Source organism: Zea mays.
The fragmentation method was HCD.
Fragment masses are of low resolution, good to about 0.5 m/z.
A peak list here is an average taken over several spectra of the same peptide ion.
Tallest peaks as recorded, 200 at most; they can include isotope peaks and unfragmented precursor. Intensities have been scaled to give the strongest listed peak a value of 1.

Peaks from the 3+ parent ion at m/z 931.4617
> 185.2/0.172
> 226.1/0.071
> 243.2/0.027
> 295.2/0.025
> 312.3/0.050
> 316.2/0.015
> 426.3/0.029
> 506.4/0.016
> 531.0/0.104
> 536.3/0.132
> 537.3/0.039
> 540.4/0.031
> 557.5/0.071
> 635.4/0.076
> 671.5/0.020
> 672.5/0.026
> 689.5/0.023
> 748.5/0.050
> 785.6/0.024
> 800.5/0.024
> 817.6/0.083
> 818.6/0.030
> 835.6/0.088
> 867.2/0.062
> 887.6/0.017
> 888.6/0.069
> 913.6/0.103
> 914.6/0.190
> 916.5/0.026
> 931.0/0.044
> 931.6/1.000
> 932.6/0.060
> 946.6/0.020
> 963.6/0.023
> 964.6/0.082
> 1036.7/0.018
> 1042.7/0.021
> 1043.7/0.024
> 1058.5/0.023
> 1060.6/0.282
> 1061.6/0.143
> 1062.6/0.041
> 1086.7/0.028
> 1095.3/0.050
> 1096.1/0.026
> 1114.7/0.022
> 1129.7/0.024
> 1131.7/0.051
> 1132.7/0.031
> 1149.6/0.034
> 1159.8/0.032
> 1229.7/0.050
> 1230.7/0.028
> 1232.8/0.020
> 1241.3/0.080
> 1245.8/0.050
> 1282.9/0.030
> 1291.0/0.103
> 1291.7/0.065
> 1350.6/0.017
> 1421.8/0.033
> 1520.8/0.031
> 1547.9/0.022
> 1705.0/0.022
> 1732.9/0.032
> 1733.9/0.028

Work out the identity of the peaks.
mz,ion
536.3,y(5)
635.4,y(6)
748.5,y(7)
835.6,y(8)
963.6,y(9)
1060.6,y(10)
531.0,y(10)^2
1131.7,y(11)
1245.8,y(12)
1095.3,y(21)^2
1159.8,y(22)^2
1241.3,y(23)^2
1291.0,y(24)^2
312.3,b(3)
817.6,b(7)
914.6,b(8)
1229.7,b(11)
1547.9,b(14)
1732.9,b(16)
867.2,b(16)^2
243.2,y(2)-18
946.6,y(9)-17
1042.7,y(10)-18
887.6,y(17)-18^2
800.5,b(7)-17
185.2,a(2)
1705.0,a(16)
537.3,y(5) isotope
1061.6,y(10) isotope
1132.7,y(11) isotope
1230.7,b(11) isotope
1733.9,b(16) isotope

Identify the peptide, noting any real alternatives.
VIVYEGRPSIDC(cam)SANAPQSLVSGMNK
Certainty: 0.99
Alternative assignments: none found